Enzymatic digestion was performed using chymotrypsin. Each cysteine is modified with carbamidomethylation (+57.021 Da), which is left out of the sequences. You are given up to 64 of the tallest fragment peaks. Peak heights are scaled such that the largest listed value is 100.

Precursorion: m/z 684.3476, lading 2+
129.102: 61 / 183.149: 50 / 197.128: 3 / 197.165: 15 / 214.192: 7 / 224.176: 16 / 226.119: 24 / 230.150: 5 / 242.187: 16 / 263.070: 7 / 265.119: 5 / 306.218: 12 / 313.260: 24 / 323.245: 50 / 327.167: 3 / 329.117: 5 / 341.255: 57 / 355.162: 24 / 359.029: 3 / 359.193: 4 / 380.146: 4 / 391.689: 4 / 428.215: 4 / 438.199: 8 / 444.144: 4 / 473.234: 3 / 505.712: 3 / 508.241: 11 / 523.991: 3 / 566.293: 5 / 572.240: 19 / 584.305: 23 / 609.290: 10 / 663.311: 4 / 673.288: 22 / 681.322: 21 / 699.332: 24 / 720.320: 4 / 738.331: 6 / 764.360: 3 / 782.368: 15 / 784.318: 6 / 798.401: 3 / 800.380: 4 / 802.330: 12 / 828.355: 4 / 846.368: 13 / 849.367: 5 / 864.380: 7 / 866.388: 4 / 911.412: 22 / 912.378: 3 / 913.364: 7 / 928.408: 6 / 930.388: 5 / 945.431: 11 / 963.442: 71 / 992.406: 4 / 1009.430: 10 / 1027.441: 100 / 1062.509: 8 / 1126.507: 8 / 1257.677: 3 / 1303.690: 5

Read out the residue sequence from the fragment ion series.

Taking the precursor at m/z 684.3476 with its charge of 2+, we get a neutral mass of 1366.681 Da.

y series from the C-terminal end, starting value H2O + H+ (19.018):
y2 329.117: +310.099 = a mass that would fit M(+15.99) + Y
y3 444.144: +115.027 = D
y4 572.240: +128.096 = K
y5 673.288: +101.048 = T
y6 802.330: +129.042 = E
y7 930.388: +128.058 = Q
y8 1027.441: +97.053 = P
y9 1126.507: +99.066 = V
From the final y ion to the whole peptide (MH+): 241.18 = a mass that would fit K + L/I

b series | from N-terminus | start H+ (1.007):
b2 242.187: +241.180 = a mass that would fit K + L/I
b3 341.255: +99.068 = V

Partial sequence: [gap 241.180]VPQETKD[gap 310.099].

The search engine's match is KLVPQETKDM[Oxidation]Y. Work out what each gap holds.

- KL: calculated 241.179, observed 241.180
- M[Oxidation]Y: calculated 310.099, observed 310.099
Calculated mass 1366.680 Da; observed 1366.681 Da.

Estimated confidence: 99%
Explained peaks: 1027.441 y8 | 963.442 y8-CH4SO | 341.255 b3 | 323.245 b3-H2O | 313.260 a3 | 699.332 internal PQETKD | 355.162 internal PQE | 226.119 internal PQ | 584.305 internal PQETK | 673.288 y5 | 572.240 y4 | 224.176 b2-H2O | 242.187 b2 | 802.330 y6 | 508.241 y4-CH4SO | 609.290 y5-CH4SO | 1009.430 y8-H2O | 1126.507 y9 | 1062.509 y9-CH4SO | 214.192 a2 | 913.364 y7-NH3 | 263.070 internal DM[Oxidation] | 738.331 y6-CH4SO | 784.318 y6-H2O | 930.388 y7 | 265.119 y2-CH4SO | 230.150 internal TK | 329.117 y2 | 444.144 y3 | 380.146 y3-CH4SO | 866.388 y7-CH4SO | 359.193 internal ETK | 505.712 y8-NH3++ | 912.378 y7-H2O | 197.128 internal VP